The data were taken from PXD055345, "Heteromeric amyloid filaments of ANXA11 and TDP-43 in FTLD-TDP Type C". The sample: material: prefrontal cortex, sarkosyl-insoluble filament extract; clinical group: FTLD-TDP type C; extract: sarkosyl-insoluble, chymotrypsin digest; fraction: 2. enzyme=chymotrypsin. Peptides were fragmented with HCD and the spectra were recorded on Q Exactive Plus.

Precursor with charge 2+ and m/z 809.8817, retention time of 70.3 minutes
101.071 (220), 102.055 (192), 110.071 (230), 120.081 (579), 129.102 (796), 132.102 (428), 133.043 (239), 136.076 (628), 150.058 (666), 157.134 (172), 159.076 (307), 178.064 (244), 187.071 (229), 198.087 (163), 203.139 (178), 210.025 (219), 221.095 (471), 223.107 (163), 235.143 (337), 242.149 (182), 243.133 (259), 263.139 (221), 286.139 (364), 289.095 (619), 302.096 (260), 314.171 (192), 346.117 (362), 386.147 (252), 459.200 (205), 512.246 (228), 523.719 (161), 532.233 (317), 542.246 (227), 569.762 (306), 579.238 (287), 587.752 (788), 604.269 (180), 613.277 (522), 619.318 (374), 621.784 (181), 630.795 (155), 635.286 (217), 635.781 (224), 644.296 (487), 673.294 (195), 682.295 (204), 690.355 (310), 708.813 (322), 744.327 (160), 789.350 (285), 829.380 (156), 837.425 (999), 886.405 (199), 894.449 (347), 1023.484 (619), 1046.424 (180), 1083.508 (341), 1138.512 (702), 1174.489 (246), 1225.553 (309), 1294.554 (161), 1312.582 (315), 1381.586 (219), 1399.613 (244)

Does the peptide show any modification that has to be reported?
Reportable modification: yes; carbamidomethylation on C1 and carbamidomethylation on C9.

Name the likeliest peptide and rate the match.
1) C[Carbamidomethyl]QGLKDSPC[Carbamidomethyl]QLEAL (0.99)

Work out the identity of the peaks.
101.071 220 Imm-Q
102.055 192 Imm-E
110.071 230 ?
120.081 579 ?
129.102 796 ?
132.102 428 y1
133.043 239 a1
136.076 628 ?
150.058 666 ?
157.134 172 ?
159.076 307 ?
178.064 244 ?
187.071 229 ?
198.087 163 ?
203.139 178 y2
210.025 219 ?
221.095 471 ?
223.107 163 ?
235.143 337 ?
242.149 182 ?
243.133 259 ?
263.139 221 ?
286.139 364 ?
289.095 619 b2
302.096 260 ?
314.171 192 y3-H2O
346.117 362 b3
386.147 252 int PC[Carbamidomethyl]Q
459.200 205 b4
512.246 228 ?
523.719 161 b9++
532.233 317 ?
542.246 227 ?
569.762 306 ?
579.238 287 b10-NH3++
587.752 788 b10++
604.269 180 ?
613.277 522 ?
619.318 374 ?
621.784 181 ?
630.795 155 ?
635.286 217 b11-H2O++
635.781 224 b11-NH3++
644.296 487 b11++
673.294 195 ?
682.295 204 ?
690.355 310 ?
708.813 322 b12++
744.327 160 b13++
789.350 285 b7
829.380 156 ?
837.425 999 ?
886.405 199 b8
894.449 347 ?
1023.484 619 ?
1046.424 180 b9
1083.508 341 ?
1138.512 702 ?
1174.489 246 b10
1225.553 309 ?
1294.554 161 ?
1312.582 315 ?
1381.586 219 ?
1399.613 244 b12-NH3

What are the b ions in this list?
b2, b3, b4, b7, b8, b9, b10, b11, b12 and b13.

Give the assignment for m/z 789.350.
m/z 789.350 is due to b7, that is, the first 7 residues (CQGLKDS), charge 1+.